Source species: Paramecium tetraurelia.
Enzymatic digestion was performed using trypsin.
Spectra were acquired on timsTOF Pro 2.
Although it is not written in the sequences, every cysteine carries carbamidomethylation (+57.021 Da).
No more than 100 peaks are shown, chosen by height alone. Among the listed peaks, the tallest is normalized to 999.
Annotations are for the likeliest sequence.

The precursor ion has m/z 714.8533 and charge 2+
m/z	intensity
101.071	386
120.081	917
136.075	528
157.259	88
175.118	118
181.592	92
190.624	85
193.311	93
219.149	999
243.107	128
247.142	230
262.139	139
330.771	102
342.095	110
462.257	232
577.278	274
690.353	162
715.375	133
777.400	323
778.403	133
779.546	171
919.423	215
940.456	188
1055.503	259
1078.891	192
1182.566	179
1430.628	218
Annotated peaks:
- y2 +DK, 262.139
- y4 +SI, 462.257
- y5 +D, 577.278
- y6 +I, 690.353
- y7 +S, 777.400
- y8 +Y, 940.456
- y10 +QN, 1182.566
- b2 +FV, 247.142
- a2, 219.149
- internal-QN, 243.107
- Imm-Q, 101.071
- Imm-F, 120.081
- Imm-Y, 136.075
- y7 isotope, 778.403
ID: FVQNYSIDSIDK, probability 0.99
PTMs: none
Share of listed intensity explained: 72%
Bond coverage: 7 of 11
Protein: MmgE/PrpD N-terminal domain-containing protein (GSPATT00029767001, A0BKR9)
Precursor neutral mass: 1427.692 Da